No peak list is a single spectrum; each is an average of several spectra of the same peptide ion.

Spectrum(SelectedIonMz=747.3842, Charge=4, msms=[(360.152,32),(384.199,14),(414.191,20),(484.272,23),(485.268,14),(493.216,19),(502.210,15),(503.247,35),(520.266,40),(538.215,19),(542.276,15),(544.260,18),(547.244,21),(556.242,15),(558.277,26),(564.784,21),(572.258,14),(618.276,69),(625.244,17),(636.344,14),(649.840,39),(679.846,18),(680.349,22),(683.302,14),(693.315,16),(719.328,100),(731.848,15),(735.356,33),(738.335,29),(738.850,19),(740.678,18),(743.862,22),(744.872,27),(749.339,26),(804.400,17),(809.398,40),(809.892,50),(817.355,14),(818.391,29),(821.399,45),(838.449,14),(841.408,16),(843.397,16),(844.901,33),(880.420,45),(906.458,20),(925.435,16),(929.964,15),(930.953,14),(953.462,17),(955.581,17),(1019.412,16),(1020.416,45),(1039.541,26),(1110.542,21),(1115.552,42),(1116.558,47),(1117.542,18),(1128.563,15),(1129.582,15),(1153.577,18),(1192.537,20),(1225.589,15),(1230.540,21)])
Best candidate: VVGIDLGTTNSAVAAMEGGKPTVVTN[Deamidated]AEGAR (0.90)
Elemental formula: C125H212N36O46S
Theoretical neutral mass: 2985.5077 Da
Intensity explained: 48%
Interpreted peaks: 503.247 (y5) | 618.276 (y6) | 719.328 (y7) | 818.391 (y8) | 1115.552 (y11) | 558.277 (y11^2) | 743.862 (y15^2) | 809.398 (y16^2) | 844.901 (y17^2) | 880.420 (y18^2) | 929.964 (y19^2) | 1116.558 (y23^2) | 484.272 (b5) | 1128.563 (b12) | 414.191 (y4-H2O) | 735.356 (y15-NH3^2) | 636.344 (b7-H2O) | 838.449 (b9-H2O) | 953.462 (b10-NH3) | 1039.541 (b11-H2O) | 1110.542 (b12-H2O) | 485.268 (b5 M+1) | 809.892 (y16^2 M+1) | 1129.582 (b12 M+1)

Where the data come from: Species: Zea mays. Fragmentation type: CID.